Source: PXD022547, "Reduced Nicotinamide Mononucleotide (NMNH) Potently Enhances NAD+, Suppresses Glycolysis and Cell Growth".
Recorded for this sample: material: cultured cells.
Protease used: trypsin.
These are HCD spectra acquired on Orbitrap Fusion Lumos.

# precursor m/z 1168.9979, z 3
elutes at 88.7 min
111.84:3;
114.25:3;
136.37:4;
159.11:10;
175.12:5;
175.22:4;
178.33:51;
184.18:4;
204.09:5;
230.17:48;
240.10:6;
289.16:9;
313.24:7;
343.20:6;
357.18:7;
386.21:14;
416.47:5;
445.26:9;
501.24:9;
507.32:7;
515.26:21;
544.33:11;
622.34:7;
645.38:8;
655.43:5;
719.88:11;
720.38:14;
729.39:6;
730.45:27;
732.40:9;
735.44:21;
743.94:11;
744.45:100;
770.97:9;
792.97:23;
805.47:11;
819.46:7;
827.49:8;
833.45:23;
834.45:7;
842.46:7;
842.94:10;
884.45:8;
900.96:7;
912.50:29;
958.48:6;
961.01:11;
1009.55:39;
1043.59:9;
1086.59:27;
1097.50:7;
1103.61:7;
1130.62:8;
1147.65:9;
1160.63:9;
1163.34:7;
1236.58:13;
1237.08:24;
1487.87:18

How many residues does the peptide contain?
Residues: 28.

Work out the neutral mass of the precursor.
3503.972 Da, where the mass equals 3 times (m/z − 1.00728).

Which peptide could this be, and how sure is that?
[TMT6plex]-SQVTSTPISK[TMT6plex]PPPPLETSLPFLTIPENR
Probability correct: 99%
Not ruled out: n/a

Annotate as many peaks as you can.
175.12 → y1
230.17 → intact tag
289.16 → y2
445.26 → b2
515.26 → y4
544.33 → b3
645.38 → b4
655.43 → internal PISK[TMT6plex]
729.39 → y6
732.40 → b5
735.44 → b10-H2O²⁺
744.45 → b10²⁺
792.97 → b11²⁺
833.45 → b6
842.46 → y7
912.50 → y16²⁺
961.01 → y17²⁺
1009.55 → y18²⁺
1043.59 → b8
1086.59 → y9
1130.62 → b9
1163.34 → parent-NH3³⁺
1487.87 → b10